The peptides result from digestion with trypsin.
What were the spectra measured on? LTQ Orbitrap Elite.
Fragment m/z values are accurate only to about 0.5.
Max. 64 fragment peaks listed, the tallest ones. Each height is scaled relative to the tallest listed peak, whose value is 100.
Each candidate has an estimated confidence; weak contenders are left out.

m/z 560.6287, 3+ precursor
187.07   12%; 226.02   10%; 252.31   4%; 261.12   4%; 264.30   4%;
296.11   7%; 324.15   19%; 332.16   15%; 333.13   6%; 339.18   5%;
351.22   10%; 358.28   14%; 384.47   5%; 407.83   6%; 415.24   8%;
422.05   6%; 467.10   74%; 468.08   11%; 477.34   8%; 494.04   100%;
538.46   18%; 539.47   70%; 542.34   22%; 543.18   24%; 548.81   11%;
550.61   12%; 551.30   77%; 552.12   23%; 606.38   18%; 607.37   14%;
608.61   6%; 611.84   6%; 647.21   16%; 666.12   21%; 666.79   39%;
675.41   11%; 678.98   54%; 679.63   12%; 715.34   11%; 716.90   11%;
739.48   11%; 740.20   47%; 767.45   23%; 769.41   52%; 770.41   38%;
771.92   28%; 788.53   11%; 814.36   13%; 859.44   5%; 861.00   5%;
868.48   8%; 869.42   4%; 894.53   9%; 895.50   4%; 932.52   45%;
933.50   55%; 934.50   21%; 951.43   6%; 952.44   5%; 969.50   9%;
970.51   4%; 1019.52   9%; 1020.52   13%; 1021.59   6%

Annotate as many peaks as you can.
y4 (467.10); y5 (538.46); y7 (767.45); y7++ (384.47); y12++ (678.98); y13++ (771.92); b2 (324.15); b5 (715.34); b5++ (358.28); b6 (814.36); b6++ (407.83); b12++ (716.90); a2 (296.11); y4 iso1 (468.08)

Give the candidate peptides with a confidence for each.
HWPFM(ox)VVNDAGR(+6)PK(+4)
P(correct): 99%
Other candidates: none found

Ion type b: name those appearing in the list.
b2, b5, b6 and b12.

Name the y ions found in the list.
y4, y5, y7, y12 and y13.

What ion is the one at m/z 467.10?
The ion y4 gives the peak at m/z 467.10; it corresponds to the last 4 residues (GRPK), charge 1+.

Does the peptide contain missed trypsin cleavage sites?
Zero.